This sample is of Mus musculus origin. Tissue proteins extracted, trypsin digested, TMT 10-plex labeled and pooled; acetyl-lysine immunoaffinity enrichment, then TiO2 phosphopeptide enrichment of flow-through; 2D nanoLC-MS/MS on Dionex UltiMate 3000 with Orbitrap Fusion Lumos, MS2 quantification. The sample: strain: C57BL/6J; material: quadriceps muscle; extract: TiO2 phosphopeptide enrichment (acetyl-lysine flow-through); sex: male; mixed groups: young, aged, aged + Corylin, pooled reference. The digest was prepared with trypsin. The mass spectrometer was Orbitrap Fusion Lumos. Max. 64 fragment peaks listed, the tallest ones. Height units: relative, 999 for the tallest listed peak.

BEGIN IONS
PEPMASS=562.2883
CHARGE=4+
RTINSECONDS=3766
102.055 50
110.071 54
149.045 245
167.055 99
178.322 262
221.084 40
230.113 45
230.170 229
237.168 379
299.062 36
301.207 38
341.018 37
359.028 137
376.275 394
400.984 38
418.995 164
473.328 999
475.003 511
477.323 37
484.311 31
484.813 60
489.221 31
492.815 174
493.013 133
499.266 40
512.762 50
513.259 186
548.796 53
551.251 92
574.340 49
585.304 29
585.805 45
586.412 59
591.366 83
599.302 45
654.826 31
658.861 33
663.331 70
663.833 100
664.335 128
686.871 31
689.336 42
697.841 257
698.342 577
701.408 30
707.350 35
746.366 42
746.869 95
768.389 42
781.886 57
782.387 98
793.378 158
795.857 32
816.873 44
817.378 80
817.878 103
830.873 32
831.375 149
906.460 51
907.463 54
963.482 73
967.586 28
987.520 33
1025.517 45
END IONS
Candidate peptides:
1. (tmt)-AC(mmts)TLELGPHQS(ph)PALPK(tmt) 90%
Modifications: a TMT 6/10/11-plex tag on the N-terminus, methylthio (MMTS) blocking on C2, phosphorylation on S11 and a TMT 6/10/11-plex tag on K16 | Calculated monoisotopic mass: 2245.1406 Da | Mass error: -7.3 ppm | Cleavages seen: 11 of 15 | Source protein: FERM, ARHGEF and pleckstrin domain-containing protein 1 (Farp1, F8VPU2) | Location: 417-432 | Species: Mus musculus | Residues whose order the peaks leave open: C2-T3, P8-H9, S11-A13
Fragment annotation: 102.055 = E immonium, 110.071 = H immonium, 230.170 = tag ion, 237.168 = y2 2+, 301.207 = b1, 376.275 = y1, 473.328 = y2, 551.251 = b3, 585.304 = y8-NH3 2+, 586.412 = y3, 599.302 = b9 2+, 663.331 = b10 2+, 663.833 = b10 2+ 13C, 664.335 = b4, 697.841 = b11-H3PO4 2+, 746.366 = b12-H3PO4 2+, 781.886 = b13-H3PO4 2+, 782.387 = b13-H3PO4 2+ 13C, 793.378 = b5, 830.873 = b13 2+, 906.460 = b6, 907.463 = b6 13C, 963.482 = b7